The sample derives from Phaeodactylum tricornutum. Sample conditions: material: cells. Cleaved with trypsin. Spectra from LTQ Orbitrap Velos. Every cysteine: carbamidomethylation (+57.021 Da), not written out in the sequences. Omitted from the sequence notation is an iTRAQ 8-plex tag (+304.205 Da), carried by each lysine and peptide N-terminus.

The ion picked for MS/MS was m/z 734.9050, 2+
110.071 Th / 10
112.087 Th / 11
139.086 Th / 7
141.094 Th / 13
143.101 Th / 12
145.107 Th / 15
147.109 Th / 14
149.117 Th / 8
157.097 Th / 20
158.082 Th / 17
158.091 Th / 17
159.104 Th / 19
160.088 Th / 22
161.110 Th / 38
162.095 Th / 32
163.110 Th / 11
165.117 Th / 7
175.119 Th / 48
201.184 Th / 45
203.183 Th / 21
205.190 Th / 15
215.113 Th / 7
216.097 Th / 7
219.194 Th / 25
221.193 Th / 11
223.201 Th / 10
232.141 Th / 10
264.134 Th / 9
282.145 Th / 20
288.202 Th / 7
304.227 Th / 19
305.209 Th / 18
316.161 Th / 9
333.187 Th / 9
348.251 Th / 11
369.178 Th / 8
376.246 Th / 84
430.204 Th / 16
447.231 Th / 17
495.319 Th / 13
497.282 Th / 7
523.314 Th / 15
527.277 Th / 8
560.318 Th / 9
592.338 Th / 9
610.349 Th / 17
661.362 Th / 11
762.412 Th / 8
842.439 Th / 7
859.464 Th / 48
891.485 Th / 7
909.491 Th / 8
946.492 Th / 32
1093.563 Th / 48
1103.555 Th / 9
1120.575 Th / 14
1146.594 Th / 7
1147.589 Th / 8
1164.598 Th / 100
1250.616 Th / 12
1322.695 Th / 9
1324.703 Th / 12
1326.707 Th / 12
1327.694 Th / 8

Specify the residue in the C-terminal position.
Arginine, R.

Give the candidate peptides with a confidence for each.
AFSPTTINTGR
Confidence: very high

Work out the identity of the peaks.
175.119 [y1], 232.141 [y2], 333.187 [y3], 447.231 [y4], 560.318 [y5], 661.362 [y6], 762.412 [y7], 859.464 [y8], 946.492 [y9], 1093.563 [y10], 376.246 [b1], 523.314 [b2], 610.349 [b3], 909.491 [b6], 158.091 [y1-17], 215.113 [y2-17], 316.161 [y3-17], 430.204 [y4-17], 842.439 [y8-17], 592.338 [b3-18], 891.485 [b6-18], 348.251 [a1], 495.319 [a2], 216.097 [int NT], 112.087 [immonium R-17]